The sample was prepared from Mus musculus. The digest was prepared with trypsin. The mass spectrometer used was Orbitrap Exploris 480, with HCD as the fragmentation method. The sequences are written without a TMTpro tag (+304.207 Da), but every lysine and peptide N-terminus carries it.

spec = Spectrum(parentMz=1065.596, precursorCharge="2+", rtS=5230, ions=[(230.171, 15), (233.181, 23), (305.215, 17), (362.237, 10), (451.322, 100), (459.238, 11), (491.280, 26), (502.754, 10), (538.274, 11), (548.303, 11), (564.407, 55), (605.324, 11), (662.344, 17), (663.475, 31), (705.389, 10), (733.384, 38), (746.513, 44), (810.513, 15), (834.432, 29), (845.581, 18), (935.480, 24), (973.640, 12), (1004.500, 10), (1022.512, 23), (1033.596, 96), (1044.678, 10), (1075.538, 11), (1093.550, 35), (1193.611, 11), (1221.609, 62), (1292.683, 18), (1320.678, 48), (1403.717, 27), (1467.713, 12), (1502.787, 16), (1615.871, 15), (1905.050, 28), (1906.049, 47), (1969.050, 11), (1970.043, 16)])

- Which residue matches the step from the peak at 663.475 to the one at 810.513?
  gap=147.038; residue=methionine (M) with oxidation; residue mass=147.035

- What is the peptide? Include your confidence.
  GEGGGATTSAQVM(+15.99)VIK
Chance of being right: 0.99
Other possibilities: none close

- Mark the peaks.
  y1 = 451.32; prec-CH4SO^2+ = 1033.60; b11 = 1221.61; y2 = 564.41; b12 = 1320.68; y4-CH4SO = 746.51; b6 = 733.38; b10 = 1093.55; y3 = 663.48; b7 = 834.43; b13-CH4SO = 1403.72; b2 = 491.28; b8 = 935.48; b9 = 1022.51; a12 = 1292.68; y5-CH4SO = 845.58; b5 = 662.34; intact tag = 305.22; b14-CH4SO = 1502.79; y4 = 810.51; b15-CH4SO = 1615.87; b13 = 1467.71; y6-CH4SO = 973.64; b4 = 605.32; a11 = 1193.61; b10-H2O = 1075.54; b3 = 548.30; b1 = 362.24; a6 = 705.39; b9-H2O = 1004.50; y7-CH4SO = 1044.68

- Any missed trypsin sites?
  None present.

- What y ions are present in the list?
  y1, y2, y3 and y4.

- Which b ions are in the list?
  b1, b2, b3, b4, b5, b6, b7, b8, b9, b10, b11, b12 and b13.

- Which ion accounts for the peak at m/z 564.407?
  The m/z 564.407 peak is y2, meaning the last 2 residues (IK), charge 1+.